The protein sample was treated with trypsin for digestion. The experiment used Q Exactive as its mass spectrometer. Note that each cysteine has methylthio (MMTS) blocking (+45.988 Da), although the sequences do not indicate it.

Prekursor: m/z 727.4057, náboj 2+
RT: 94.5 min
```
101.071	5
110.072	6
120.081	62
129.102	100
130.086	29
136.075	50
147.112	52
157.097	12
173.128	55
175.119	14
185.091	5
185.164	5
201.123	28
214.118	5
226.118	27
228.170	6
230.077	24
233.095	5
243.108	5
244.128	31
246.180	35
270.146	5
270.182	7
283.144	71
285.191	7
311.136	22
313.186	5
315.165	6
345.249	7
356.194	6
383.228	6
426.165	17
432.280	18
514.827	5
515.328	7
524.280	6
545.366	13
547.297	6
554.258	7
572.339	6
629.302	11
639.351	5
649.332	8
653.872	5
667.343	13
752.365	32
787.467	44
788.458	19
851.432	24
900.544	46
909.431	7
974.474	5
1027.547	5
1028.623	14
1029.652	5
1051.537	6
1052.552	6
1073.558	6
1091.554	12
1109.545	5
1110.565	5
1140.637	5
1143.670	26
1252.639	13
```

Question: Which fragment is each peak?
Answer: 147.11 y(1) +K; 246.18 y(2) +V; 345.25 y(3) +V; 432.28 y(4) +S; 545.37 y(5) +L; 787.47 y(7) +NQ; 900.54 y(8) +I; 514.83 y(9)(2+) +K; 1143.67 y(10) +D; 572.34 y(10)(2+); 653.87 y(11)(2+) +Y; 311.14 b(2) +FY; 426.17 b(3) +D; 554.26 b(4) +K; 667.34 b(5) +I; 129.10 y(1)-18; 130.09 y(1)-17; 228.17 y(2)-18; 649.33 b(5)-18; 1091.55 b(9)-18; 283.14 a(2); 639.35 a(5); 173.13 internal LS-28; 201.12 internal LS; 243.11 internal NQ; 244.13 internal DK; 356.19 internal INQ; 101.07 imm(Q); 120.08 imm(F); 136.08 imm(Y)

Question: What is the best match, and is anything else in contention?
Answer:
1. FYDKINQLSVVK, very high, 99%